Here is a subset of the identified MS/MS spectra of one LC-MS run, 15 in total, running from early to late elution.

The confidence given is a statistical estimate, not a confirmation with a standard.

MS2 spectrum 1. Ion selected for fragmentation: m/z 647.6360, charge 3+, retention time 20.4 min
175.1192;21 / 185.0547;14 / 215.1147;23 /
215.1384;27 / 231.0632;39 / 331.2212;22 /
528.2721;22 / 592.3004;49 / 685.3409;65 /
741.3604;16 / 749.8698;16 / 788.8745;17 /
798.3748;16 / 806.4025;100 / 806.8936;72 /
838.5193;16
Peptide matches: {"DDVNQWQSAHAAATDRR": 0.90}
Elemental formula: C79H121N29O29
Matched intensity: 45%
Annotated peaks: 175.1192: y1+, 331.2212: y2+, 528.2721: y10++, 592.3004: y11++, 685.3409: y12++, 231.0632: b2+, 215.1147: y3-NH3++

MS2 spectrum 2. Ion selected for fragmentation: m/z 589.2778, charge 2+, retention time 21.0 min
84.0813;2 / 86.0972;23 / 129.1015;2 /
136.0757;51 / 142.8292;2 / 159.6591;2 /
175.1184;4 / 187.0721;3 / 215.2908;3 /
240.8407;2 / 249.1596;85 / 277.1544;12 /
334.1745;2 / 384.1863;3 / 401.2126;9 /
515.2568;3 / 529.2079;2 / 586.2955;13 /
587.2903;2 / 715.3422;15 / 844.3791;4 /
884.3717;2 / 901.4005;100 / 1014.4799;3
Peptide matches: {"YIGEEANPER": 0.99}
Elemental formula: C50H76N14O19
Matched intensity: 95%
Annotated peaks: 175.1184: y1+, 401.2126: y3+, 515.2568: y4+, 586.2955: y5+, 715.3422: y6+, 844.3791: y7+, 901.4005: y8+, 1014.4799: y9+, 277.1544: b2+, 334.1745: b3+, 384.1863: y3-NH3+, 884.3717: y8-NH3+, 249.1596: a2+, 187.0721: int(GE), 86.0972: immonium L/I, 136.0757: immonium Y

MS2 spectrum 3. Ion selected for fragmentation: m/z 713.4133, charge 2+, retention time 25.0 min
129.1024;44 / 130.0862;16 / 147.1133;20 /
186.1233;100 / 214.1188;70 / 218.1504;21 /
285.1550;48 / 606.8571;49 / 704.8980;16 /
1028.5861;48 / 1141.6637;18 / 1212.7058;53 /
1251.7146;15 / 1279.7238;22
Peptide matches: {"NVAIALRPGSASAAK": 0.90}
Elemental formula: C61H108N20O19
Matched intensity: 100%
Annotated peaks: 147.1133: y1+, 218.1504: y2+, 1028.5861: y11+, 1141.6637: y12+, 1212.7058: y13+, 606.8571: y13++, 214.1188: b2+, 285.1550: b3+, 1279.7238: b14+, 129.1024: y1-H2O+, 130.0862: y1-NH3+, 186.1233: a2+, 1251.7146: a14+, 704.8980: precursor-NH3++

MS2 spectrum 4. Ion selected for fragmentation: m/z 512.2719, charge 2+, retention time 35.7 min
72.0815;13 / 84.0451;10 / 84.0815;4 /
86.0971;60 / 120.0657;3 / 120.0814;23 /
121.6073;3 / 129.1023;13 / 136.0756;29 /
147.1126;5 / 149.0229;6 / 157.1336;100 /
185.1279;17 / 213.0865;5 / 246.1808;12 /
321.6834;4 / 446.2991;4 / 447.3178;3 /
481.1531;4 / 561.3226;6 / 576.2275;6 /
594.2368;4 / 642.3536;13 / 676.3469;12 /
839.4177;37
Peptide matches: {"AIYDDSIVK": 0.99}
Elemental formula: C46H74N10O16
Matched intensity: 80%
Annotated peaks: 147.1126: y1+, 246.1808: y2+, 446.2991: y4+, 561.3226: y5+, 676.3469: y6+, 839.4177: y7+, 185.1279: b2+, 129.1023: y1-H2O+, 157.1336: a2+, 481.1531: int(YDDS), 72.0815: immonium V, 84.0815: immonium K-NH3, 86.0971: immonium L/I, 136.0756: immonium Y

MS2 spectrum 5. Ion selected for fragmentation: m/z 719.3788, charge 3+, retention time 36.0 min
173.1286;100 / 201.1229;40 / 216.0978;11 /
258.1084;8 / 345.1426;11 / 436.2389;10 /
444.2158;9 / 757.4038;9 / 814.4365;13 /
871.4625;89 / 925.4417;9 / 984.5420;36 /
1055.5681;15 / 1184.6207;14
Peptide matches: {"TVTNEVVTQEALGGAVTHTTK": 0.90}
Elemental formula: C91H154N26O34
Matched intensity: 92%
Annotated peaks: 757.4038: y7+, 814.4365: y8+, 871.4625: y9+, 436.2389: y9++, 984.5420: y10+, 1055.5681: y11+, 1184.6207: y12+, 201.1229: b2+, 173.1286: a2+, 216.0978: int(TN), 258.1084: int(QE)

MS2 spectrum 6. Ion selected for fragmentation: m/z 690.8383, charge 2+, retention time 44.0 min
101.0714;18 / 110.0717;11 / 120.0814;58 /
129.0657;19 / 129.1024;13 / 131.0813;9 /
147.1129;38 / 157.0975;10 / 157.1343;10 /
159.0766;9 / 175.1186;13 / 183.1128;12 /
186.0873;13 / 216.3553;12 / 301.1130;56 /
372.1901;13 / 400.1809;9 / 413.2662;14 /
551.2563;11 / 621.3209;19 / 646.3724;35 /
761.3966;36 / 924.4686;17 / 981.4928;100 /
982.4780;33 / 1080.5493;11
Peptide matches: {"GAGDVGYDTGDLLK": 0.99}
Elemental formula: C59H93N15O23
Matched intensity: 66%
Annotated peaks: 147.1129: y1+, 646.3724: y6+, 761.3966: y7+, 924.4686: y8+, 981.4928: y9+, 1080.5493: y10+, 129.0657: b2+, 186.0873: b3+, 301.1130: b4+, 400.1809: b5+, 129.1024: y1-H2O+, 101.0714: a2+, 131.0813: int(TG-CO), 157.0975: int(VG), 159.0766: int(TG)

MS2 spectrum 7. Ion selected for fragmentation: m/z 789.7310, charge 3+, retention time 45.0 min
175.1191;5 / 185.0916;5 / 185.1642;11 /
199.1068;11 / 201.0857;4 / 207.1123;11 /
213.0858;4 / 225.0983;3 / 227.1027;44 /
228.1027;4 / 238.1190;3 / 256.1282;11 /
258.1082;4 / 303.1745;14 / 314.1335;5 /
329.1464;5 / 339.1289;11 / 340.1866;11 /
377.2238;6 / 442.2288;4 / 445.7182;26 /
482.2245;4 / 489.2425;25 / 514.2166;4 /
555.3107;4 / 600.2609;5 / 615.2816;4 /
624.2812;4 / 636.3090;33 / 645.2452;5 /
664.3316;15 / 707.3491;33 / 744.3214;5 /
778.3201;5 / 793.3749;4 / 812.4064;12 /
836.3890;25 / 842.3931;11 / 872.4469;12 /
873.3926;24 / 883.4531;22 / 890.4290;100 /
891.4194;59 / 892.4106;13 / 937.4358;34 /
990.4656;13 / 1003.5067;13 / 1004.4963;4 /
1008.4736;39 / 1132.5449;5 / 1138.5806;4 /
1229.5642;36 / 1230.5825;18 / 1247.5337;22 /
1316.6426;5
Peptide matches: {"LVAAAEQEAPASPEIPEGTEMVK": 0.99}
Elemental formula: C102H167N25O37S
Matched intensity: 39%
Annotated peaks: 377.2238: y3+, 664.3316: y6+, 793.3749: y7+, 890.4290: y8+, 445.7182: y8++, 1003.5067: y9+, 1132.5449: y10+, 1316.6426: y12+, 555.3107: b6+, 812.4064: b8+, 883.4531: b9+, 1138.5806: b12+, 489.2425: y4-NH3+, 873.3926: y8-NH3+, 185.1642: a2+, 238.1190: int(PAS-H2O), 256.1282: int(PAS), 314.1335: int(SPE), 329.1464: int(AEQ), 340.1866: int(PEI), 482.2245: int(PASPE), 514.2166: int(PEGTE)
Probable second peptide in the scan: AYMTSHSIPDGSIATEAFGEQR/3 at m/z 790.03, with 175.1191: y1+, 303.1745: y2+, 636.3090: y5+, 707.3491: y6+, 778.3201: b7+, 836.3890: y7+, 937.4358: y8+, 1008.4736: y9+, 1247.5337: b12+

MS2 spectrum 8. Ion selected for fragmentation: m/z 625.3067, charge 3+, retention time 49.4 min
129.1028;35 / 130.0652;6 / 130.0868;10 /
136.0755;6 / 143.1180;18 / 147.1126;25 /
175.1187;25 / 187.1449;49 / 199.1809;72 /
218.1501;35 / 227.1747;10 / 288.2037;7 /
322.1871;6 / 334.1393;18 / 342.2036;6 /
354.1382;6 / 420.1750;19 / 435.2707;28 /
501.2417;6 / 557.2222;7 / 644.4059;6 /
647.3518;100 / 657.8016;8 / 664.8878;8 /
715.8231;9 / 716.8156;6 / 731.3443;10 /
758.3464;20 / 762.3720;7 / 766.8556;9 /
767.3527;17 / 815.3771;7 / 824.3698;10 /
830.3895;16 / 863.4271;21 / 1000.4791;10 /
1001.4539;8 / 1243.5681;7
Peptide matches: {"IIDAFANEHTDPDIFR": 0.99}
Elemental formula: C84H124N22O27
Matched intensity: 59%
Annotated peaks: 175.1187: y1+, 322.1871: y2+, 435.2707: y3+, 647.3518: y5+, 762.3720: y6+, 863.4271: y7+, 1000.4791: y8+, 1243.5681: y10+, 657.8016: y11++, 731.3443: y12++, 766.8556: y13++, 824.3698: y14++, 227.1747: b2+, 342.2036: b3+, 758.3464: y13-NH3++, 815.3771: y14-H2O++, 199.1809: a2+, 334.1393: int(DAF), 354.1382: int(HTD), 767.3527: y13++ iso1

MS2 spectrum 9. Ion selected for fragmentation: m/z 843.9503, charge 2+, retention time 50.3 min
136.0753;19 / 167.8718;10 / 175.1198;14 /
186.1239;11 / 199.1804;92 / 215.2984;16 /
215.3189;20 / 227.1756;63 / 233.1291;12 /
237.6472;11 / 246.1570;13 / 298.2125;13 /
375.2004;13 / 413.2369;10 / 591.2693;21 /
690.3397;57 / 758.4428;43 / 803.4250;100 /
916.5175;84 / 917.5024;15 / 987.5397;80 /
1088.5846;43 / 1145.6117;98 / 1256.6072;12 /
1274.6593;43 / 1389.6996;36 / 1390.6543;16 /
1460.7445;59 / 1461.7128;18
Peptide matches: {"LLADEGTAIIVTDEAR": 0.99}
Elemental formula: C72H123N19O27
Matched intensity: 81%
Annotated peaks: 175.1198: y1+, 246.1570: y2+, 375.2004: y3+, 591.2693: y5+, 690.3397: y6+, 803.4250: y7+, 916.5175: y8+, 987.5397: y9+, 1088.5846: y10+, 1145.6117: y11+, 1274.6593: y12+, 1389.6996: y13+, 1460.7445: y14+, 227.1756: b2+, 298.2125: b3+, 413.2369: b4+, 199.1804: a2+

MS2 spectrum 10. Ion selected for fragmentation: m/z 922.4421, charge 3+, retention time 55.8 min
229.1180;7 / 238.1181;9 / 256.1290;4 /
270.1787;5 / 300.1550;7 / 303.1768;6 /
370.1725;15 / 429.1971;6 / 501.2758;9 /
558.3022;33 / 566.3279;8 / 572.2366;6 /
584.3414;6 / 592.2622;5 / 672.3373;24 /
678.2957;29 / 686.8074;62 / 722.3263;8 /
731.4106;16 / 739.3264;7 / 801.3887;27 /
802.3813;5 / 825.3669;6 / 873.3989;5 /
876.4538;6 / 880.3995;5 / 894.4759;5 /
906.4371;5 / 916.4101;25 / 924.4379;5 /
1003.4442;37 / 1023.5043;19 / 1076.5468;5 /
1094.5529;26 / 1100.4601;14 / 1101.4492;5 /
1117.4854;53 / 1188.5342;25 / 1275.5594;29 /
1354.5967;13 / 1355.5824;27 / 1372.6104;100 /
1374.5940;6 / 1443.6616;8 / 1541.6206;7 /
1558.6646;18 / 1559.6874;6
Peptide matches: {"VAVGGSIFYEAIDAPSANSDENGPTQR": 0.99}
Elemental formula: C118H181N33O44
Matched intensity: 91%
Annotated peaks: 303.1768: y2+, 501.2758: y4+, 558.3022: y5+, 672.3373: y6+, 801.3887: y7+, 916.4101: y8+, 1003.4442: y9+, 1117.4854: y10+, 1188.5342: y11+, 1275.5594: y12+, 1372.6104: y13+, 686.8074: y13++, 1443.6616: y14+, 722.3263: y14++, 1558.6646: y15+, 270.1787: b3+, 584.3414: b7+, 731.4106: b8+, 894.4759: b9+, 1023.5043: b10+, 1094.5529: b11+, 1100.4601: y10-NH3+, 1354.5967: y13-H2O+, 1355.5824: y13-NH3+, 678.2957: y13-NH3++, 1541.6206: y15-NH3+, 566.3279: b7-H2O+, 876.4538: b9-H2O+, 1076.5468: b11-H2O+, 229.1180: int(ID), 238.1181: int(APS-H2O), 256.1290: int(APS), 300.1550: int(AID), 370.1725: int(PSAN), 429.1971: int(EAID)

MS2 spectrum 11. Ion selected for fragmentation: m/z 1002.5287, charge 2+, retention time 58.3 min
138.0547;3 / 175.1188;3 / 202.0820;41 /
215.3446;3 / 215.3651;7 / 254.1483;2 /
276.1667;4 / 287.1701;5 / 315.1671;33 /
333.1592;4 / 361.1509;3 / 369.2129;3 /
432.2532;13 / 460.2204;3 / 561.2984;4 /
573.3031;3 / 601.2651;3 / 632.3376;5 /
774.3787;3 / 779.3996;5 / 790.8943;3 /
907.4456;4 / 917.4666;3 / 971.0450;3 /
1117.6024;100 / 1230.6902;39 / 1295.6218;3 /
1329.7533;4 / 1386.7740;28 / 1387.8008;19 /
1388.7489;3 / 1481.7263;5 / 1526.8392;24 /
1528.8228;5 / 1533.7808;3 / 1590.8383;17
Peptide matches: {"SNLVGM[+15.9949]GVLPLQFAEGVTR": 0.99}
Elemental formula: C88H146N24O27S
Matched intensity: 81%
Annotated peaks: 175.1188: y1+, 276.1667: y2+, 432.2532: y4+, 561.2984: y5+, 632.3376: y6+, 779.3996: y7+, 1117.6024: y10+, 1230.6902: y11+, 1329.7533: y12+, 1386.7740: y13+, 1590.8383: y15+, 202.0820: b2+, 315.1671: b3+, 774.3787: b8+, 1526.8392: y15-CH4SO+, 601.2651: b6-NH3+, 287.1701: a3+, 361.1509: int(VGM[+15.9949]G)

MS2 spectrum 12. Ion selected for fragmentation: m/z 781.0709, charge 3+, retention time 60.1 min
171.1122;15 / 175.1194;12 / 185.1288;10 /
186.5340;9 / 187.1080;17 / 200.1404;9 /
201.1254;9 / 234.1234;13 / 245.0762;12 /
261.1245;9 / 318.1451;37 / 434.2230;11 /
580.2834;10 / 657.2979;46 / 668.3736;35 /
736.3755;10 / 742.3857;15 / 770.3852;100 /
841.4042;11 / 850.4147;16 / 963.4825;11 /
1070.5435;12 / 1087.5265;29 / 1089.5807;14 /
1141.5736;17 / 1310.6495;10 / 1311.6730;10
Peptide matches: {"HGDSLFLPYGIADSSIGFAFVK": 0.90}
Elemental formula: C111H161N25O31
Matched intensity: 68%
Annotated peaks: 668.3736: y6+, 1070.5435: y10+, 1141.5736: y11+, 1311.6730: y13+, 657.2979: b6+, 770.3852: b7+, 434.2230: b8++, 1087.5265: b10+, 742.3857: a7+, 171.1122: int(GI), 185.1288: int(IA), 261.1245: int(PY), 318.1451: int(PYG)

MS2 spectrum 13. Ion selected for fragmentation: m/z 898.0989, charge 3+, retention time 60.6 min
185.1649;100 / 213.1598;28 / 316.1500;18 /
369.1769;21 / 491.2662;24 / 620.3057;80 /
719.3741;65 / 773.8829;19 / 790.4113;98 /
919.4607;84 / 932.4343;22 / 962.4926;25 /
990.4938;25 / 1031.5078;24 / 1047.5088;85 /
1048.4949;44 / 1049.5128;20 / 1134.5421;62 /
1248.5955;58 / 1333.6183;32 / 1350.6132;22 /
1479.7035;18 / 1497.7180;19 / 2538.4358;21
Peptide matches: {"LVDSTFADTVFFTNSGAEAVEC[+57.0215]AIK": 0.90}
Elemental formula: C119H182N28O41S
Matched intensity: 78%
Annotated peaks: 491.2662: y4+, 620.3057: y5+, 719.3741: y6+, 790.4113: y7+, 919.4607: y8+, 990.4938: y9+, 1047.5088: y10+, 1134.5421: y11+, 1248.5955: y12+, 213.1598: b2+, 1049.5128: b10+, 932.4343: b9-H2O+, 1031.5078: b10-H2O+, 185.1649: a2+, 316.1500: int(DTV)

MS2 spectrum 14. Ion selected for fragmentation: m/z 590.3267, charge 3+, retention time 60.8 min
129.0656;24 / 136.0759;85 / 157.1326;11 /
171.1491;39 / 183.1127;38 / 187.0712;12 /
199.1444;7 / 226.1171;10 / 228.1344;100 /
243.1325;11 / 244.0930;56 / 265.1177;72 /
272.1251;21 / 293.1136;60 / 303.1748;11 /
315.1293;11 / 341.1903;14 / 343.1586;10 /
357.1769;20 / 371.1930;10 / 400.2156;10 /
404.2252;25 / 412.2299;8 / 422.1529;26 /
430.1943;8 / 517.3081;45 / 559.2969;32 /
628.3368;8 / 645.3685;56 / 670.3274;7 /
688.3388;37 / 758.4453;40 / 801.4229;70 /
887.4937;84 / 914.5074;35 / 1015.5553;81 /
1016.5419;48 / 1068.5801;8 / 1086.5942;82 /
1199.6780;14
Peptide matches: {"GAVVGDALATLLEFAGHK": 0.99}
Elemental formula: C80H129N21O24
Matched intensity: 47%
Annotated peaks: 341.1903: y3+, 412.2299: y4+, 559.2969: y5+, 688.3388: y6+, 801.4229: y7+, 914.5074: y8+, 1015.5553: y9+, 1086.5942: y10+, 1199.6780: y11+, 129.0656: b2+, 228.1344: b3+, 670.3274: y6-H2O+, 1068.5801: y10-H2O+, 244.0930: int(GDA), 272.1251: int(VGD), 343.1586: int(VGDA), 357.1769: int(GDAL), 371.1930: int(VVGD)
Probable second peptide in the scan: YEELQITAGR/2 at m/z 590.30, with 293.1136: b2+, 303.1748: y3+, 404.2252: y4+, 422.1529: b3+, 517.3081: y5+, 645.3685: y6+, 758.4453: y7+, 887.4937: y8+, 1016.5419: y9+

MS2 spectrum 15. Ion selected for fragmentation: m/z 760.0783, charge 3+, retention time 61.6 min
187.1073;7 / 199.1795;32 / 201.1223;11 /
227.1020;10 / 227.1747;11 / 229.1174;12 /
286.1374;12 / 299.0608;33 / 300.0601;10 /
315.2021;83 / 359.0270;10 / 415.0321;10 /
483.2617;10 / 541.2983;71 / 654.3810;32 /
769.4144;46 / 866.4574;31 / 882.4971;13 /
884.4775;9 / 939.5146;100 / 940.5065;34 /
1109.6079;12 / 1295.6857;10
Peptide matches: {"LIDEGLAATVADGLGLDLPEPAK": 0.90}
Elemental formula: C101H168N24O35
Matched intensity: 81%
Annotated peaks: 315.2021: y3+, 541.2983: y5+, 654.3810: y6+, 769.4144: y7+, 882.4971: y8+, 939.5146: y9+, 1109.6079: y11+, 1295.6857: y13+, 227.1747: b2+, 884.4775: b9+, 201.1223: y2-NH3+, 866.4574: b9-H2O+, 199.1795: a2+, 227.1020: int(PE), 229.1174: int(ID), 286.1374: int(VAD)

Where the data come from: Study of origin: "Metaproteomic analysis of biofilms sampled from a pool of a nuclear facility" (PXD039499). Sample details: organism: biofilm bacterial community (Sphingomonas, Caulobacter, Acidovorax); material: biofilm scraped from pool wall; setting: storage pool for radioactive materials in a nuclear facility. The digesting enzyme was trypsin. Instrument | Q Exactive HF.